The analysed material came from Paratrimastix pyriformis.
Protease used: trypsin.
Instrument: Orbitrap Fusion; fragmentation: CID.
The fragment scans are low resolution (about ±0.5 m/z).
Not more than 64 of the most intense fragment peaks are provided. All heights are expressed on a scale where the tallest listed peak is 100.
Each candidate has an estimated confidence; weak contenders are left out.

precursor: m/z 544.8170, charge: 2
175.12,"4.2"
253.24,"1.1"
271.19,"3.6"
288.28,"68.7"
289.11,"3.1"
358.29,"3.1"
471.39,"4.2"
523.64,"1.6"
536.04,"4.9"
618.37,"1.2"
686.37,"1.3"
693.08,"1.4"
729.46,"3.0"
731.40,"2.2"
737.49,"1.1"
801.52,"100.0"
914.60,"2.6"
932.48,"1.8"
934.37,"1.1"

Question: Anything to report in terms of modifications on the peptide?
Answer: Yes, the peptide has a TMT 6/10/11-plex tag on the N-terminus.

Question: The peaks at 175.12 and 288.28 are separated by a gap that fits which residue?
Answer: Between the peaks lies a gap of 113.16, matching leucine or isoleucine (L/I), for which the residue mass is 113.08.

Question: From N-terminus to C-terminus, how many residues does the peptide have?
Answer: Residue count: 7.

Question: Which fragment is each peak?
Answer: y1+ = 175.12 | y2+ = 288.28 | y6+ = 731.40 | b1+ = 358.29 | b2+ = 471.39 | b4+ = 686.37 | b5+ = 801.52 | b6+ = 914.60 | y2-NH3+ = 271.19 | precursor-H2O++ = 536.04

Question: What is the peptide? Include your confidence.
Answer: [TMT6plex]-QISQDLR [99%]

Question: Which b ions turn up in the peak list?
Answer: b1, b2, b4, b5 and b6.

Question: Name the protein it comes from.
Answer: Splicing factor U2af 38 kDa subunit (PAPYR_10114, A0ABQ8UDX5), residues 226 to 232.

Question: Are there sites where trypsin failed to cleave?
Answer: There are none.

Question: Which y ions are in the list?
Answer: y1, y2 and y6.